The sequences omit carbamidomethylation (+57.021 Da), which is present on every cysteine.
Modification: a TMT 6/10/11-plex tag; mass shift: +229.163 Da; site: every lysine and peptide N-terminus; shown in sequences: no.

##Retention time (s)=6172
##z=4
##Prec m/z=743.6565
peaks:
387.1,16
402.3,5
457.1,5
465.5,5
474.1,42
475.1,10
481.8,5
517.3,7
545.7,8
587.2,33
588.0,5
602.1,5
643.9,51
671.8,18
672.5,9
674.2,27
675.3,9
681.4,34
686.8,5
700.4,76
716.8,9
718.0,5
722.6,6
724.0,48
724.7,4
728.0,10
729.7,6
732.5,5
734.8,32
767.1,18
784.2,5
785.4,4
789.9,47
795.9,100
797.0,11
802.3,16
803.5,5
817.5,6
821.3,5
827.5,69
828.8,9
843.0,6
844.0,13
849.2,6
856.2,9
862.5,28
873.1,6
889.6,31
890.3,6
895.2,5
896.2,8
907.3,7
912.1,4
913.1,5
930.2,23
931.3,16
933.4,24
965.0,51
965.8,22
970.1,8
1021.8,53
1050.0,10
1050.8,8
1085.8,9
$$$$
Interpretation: FVPYLIAGIQHGCQDIGAQSLSVLR (confident, 99%)
Modifications: only the fixed ones | Calculated mass: 2970.5952 Da | Mass error: +0.6 ppm | Bond coverage: 14 of 24 | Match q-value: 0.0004 | Source protein: Inosine-5'-monophosphate dehydrogenase 1 (Impdh1, P50096) | Protein's organism: Mus musculus
Labelled peaks: 387.1 [y3] | 474.1 [y4] | 587.2 [y5] | 674.2 [y6] | 802.3 [y7] | 643.9 [y12^2] | 724.0 [y13^2] | 970.1 [y18^2] | 545.7 [b8^2] | 734.8 [b11^2] | 907.3 [b14^2] | 965.0 [b15^2] | 1021.8 [b16^2] | 1050.0 [b17^2] | 1085.8 [b18^2] | 457.1 [y4-NH3] | 784.2 [y7-H2O] | 475.1 [y4 13C] | 675.3 [y6 13C] | 803.5 [y7 13C]

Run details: This one is from Mus musculus. The peptides come from proteins digested with trypsin. Precursors were fragmented using CID. Low-resolution MS/MS; allow 0.5 m/z on fragment masses.